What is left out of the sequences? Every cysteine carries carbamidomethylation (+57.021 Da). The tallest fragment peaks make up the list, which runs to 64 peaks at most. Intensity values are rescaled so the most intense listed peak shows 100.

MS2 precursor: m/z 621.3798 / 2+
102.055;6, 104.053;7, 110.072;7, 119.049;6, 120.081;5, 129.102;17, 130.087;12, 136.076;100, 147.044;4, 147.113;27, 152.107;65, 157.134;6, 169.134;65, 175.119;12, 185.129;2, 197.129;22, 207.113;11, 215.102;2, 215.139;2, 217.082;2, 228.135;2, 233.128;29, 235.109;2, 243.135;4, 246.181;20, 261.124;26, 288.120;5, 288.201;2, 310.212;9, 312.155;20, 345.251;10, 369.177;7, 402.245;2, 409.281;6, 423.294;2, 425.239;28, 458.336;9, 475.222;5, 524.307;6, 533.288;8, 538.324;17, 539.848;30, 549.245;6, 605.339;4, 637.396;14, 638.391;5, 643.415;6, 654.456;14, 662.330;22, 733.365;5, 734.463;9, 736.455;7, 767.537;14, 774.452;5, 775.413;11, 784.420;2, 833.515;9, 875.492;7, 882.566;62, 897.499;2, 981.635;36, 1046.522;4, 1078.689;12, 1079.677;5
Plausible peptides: {"YPVDLK(cr)LVVK": "99%"}
Mass error: +1.6 ppm | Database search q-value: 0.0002 | Protein: Ribose import binding protein RbsB (rbsB, P02925) | Order not shown by the fragments: none
Ions assigned: [(147.11, "y1 +K"), (246.18, "y2 +V"), (345.25, "y3 +V"), (458.34, "y4 +L"), (654.46, "y5 +K(cr)"), (767.54, "y6 +L"), (882.57, "y7 +D"), (981.64, "y8 +V"), (1078.69, "y9 +P"), (539.85, "y9²⁺"), (261.12, "b2 +YP"), (475.22, "b4 +VD"), (784.42, "b6 +LK(cr)"), (129.10, "y1-H2O"), (130.09, "y1-NH3"), (233.13, "a2"), (169.13, "internal PV-CO"), (197.13, "internal PV"), (215.10, "internal VD"), (310.21, "internal LK(cr)"), (312.16, "internal PVD"), (409.28, "internal K(cr)LV"), (423.29, "internal LK(cr)L"), (425.24, "internal DLK(cr)"), (524.31, "internal VDLK(cr)"), (538.32, "internal DLK(cr)L"), (136.08, "immonium Y")]

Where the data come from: The specimen is from Escherichia coli. Conditions of this sample: material: whole-cell protein; genotype: wild type; extract: crotonyl-lysine peptide enrichment. The protease here was trypsin. Instrument = Q Exactive; fragmentation = HCD.